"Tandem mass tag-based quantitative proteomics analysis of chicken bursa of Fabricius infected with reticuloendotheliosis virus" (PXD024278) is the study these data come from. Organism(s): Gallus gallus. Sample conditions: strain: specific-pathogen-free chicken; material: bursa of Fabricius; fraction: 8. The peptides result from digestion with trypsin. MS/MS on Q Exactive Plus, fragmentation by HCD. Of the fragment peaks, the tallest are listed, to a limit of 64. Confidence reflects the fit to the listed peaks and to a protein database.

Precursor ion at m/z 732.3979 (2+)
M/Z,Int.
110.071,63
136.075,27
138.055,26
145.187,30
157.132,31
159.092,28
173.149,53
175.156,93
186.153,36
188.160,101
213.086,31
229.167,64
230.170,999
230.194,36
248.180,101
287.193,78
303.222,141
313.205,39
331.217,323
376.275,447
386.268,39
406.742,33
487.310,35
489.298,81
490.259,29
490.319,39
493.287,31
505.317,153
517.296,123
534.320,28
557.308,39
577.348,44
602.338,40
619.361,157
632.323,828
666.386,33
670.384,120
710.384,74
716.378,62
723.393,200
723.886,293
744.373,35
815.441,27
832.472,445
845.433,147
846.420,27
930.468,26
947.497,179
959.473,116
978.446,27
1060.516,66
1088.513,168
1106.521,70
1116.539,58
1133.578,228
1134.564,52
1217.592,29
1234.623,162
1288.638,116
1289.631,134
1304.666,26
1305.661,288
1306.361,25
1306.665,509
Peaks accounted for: 230.170 (cleaved tag), 632.323 (b3), 376.275 (y1), 832.472 (y5), 331.217 (b1), 723.886 (parent-NH3 2+), 1133.578 (y7), 723.393 (parent-H2O 2+), 947.497 (y6), 1088.513 (b7), 619.361 (y3), 505.317 (y2), 845.433 (b5), 303.222 (a1), 517.296 (b2), 959.473 (b6), 489.298 (a2), 716.378 (y4-NH3), 602.338 (y3-NH3), 487.310 (y2-H2O), 159.092 (imm(W)), 815.441 (y5-NH3), 930.468 (y6-NH3)
Peptide matches:
1) [TMT6plex]-TWDVNNEK[TMT6plex] (confident)
Modifications: a TMT 6/10/11-plex tag on the N-terminus and a TMT 6/10/11-plex tag on K8
Elemental formula: C59[13C]8H104N14[15N]2O20
Calculated monoisotopic mass: 1462.7822 Da
Matched intensity: 64%
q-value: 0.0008
Order not shown by the fragments: V4-N5